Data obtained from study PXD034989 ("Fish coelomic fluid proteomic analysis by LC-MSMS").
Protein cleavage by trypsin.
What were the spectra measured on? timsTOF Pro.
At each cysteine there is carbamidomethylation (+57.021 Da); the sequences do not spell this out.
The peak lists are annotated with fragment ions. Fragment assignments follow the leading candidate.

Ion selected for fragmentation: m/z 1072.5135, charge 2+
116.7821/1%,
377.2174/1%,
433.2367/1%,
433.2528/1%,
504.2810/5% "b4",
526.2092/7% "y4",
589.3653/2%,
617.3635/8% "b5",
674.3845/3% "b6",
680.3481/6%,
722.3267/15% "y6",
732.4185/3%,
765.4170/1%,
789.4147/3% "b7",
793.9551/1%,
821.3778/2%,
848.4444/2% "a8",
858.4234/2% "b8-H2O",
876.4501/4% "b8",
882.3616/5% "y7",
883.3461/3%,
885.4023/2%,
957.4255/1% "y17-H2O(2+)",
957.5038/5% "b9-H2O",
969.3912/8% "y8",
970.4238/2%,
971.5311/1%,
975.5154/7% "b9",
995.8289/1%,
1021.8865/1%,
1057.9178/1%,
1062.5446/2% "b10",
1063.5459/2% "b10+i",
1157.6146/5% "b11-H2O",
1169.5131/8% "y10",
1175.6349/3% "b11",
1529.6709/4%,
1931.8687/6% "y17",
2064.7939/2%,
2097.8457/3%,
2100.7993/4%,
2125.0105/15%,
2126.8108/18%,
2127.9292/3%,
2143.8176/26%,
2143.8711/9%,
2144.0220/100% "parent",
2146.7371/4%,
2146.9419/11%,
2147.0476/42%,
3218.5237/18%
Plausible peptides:
1. VIYQIGDSVSLSCPVGM[Oxidation]M[Oxidation]R - 99%
PTMs: oxidation on M17 and oxidation on M18
Chemical formula: C90H150N24O30S3
Theoretical neutral mass: 2143.0112 Da
Precursor error: +0.6 ppm
Neutral mass: 2143.012 Da
Residues whose order the peaks leave open: V1-I2, Y3-Q4, P14-V15, G16-R19